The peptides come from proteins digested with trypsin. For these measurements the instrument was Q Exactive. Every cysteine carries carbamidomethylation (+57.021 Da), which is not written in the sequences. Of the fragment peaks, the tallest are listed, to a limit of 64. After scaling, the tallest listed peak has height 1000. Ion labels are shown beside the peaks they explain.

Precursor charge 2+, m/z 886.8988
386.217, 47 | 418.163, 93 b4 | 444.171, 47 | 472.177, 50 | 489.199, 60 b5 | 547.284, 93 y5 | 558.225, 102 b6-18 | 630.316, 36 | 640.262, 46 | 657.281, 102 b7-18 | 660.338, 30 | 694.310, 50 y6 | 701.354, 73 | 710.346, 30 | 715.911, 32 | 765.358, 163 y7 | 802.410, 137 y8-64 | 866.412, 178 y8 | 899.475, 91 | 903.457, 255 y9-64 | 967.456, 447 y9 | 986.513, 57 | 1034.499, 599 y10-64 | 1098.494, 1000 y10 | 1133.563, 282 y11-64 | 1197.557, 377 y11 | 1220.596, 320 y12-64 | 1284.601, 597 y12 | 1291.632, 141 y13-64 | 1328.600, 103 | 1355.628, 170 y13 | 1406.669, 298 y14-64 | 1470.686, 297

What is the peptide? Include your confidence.
NSTDASVMTTAM[+15.9949]SGVER (confidence 0.99)